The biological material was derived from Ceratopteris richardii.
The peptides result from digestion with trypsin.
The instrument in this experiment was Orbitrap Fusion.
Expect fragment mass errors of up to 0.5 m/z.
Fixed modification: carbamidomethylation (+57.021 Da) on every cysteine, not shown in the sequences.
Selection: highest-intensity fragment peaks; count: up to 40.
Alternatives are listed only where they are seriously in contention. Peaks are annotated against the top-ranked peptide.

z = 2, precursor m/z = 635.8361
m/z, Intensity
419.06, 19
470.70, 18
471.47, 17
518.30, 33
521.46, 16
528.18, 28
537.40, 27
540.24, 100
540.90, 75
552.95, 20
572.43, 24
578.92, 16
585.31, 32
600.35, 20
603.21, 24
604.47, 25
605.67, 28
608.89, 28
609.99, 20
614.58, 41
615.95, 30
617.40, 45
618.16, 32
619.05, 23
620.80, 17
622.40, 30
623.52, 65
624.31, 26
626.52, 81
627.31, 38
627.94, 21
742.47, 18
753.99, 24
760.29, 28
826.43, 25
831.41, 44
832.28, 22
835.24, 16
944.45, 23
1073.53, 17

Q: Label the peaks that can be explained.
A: 419.06 [y3 +EDR], 518.30 [y4 +V], 760.29 [y6 +EI], 831.41 [y7 +A], 944.45 [y8 +L], 585.31 [y10^2 +PQ], 626.52 [p-18^2], 832.28 [y7 M+1]

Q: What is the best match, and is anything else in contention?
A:
#1 TPQLAEIVEDR: 0.99